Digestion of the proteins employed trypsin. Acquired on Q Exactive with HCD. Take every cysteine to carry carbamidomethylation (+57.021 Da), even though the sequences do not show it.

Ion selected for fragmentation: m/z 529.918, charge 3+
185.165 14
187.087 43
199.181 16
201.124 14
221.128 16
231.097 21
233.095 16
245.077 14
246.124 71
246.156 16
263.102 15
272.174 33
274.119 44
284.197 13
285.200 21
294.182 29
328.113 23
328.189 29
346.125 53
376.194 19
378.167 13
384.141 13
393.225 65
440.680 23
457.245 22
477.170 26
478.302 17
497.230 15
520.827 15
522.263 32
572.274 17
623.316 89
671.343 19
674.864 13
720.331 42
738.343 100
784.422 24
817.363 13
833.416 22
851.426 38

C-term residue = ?
Residue: arginine (R).

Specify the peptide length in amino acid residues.
It has 13 residues.

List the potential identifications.
MTEDFLLDTEFAR, high

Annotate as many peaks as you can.
* 231.097 = TE internal
* 233.095 = b2+
* 245.077 = ED internal
* 246.156 = y2+
* 263.102 = DF internal
* 328.113 = TED-H2O internal
* 346.125 = TED internal
* 376.194 = y3-NH3+
* 378.167 = TEF internal
* 393.225 = y3+
* 477.170 = b4+
* 522.263 = y4+
* 623.316 = y5+
* 720.331 = y6-H2O+
* 738.343 = y6+
* 833.416 = y7-H2O+
* 851.426 = y7+

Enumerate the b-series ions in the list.
b2 and b4.